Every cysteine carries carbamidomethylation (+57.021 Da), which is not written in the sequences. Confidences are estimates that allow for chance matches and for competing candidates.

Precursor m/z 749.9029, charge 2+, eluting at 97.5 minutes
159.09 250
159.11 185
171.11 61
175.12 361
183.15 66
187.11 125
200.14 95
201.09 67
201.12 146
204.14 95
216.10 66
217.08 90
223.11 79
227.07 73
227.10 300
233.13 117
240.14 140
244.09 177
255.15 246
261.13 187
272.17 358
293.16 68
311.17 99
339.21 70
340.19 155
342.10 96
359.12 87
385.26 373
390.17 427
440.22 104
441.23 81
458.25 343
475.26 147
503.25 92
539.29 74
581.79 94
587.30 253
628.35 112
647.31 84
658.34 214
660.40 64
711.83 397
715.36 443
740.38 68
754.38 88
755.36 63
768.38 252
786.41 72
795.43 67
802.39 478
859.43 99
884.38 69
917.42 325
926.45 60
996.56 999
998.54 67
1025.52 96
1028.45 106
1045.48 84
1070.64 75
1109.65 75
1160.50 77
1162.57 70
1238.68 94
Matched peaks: y(1) +R 175.12, y(3) +PL 385.26, y(7) 786.41, y(9) +PL 996.56, y(10) +I 1109.65, y(11) +E 1238.68, b(2) +YP 261.13, b(3) +E 390.17, b(4) +I 503.25, a(2) 233.13, a(4) 475.26, int PLQ 339.21, int PEI 340.19
Peptide candidates: {"YPEIPLQASDPLR": 0.98}
Formula: C68H107N17O21
Calculated monoisotopic mass: 1497.7827 Da
Mass error: +5.7 ppm
Matched intensity: 30%
Bond coverage: 6 of 12
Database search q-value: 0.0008
Source protein: Glutathione S-transferase omega 1 (692819, Q2F689)
Residues: 92-104
Organism: Bombyx mori
Observed mass: 1497.791 Da
Residues whose order the peaks leave open: Y1-P2, P5-L6, Q7-D10, P11-L12

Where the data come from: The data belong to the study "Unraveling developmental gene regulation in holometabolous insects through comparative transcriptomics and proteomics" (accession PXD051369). The sample derives from Bombyx mori. Recorded for this sample: material: whole animal; time: egg, freshly laid (white); stage: egg. Protein digestion was performed with trypsin. MS instrument: Orbitrap Exploris 480 | fragmentation: HCD.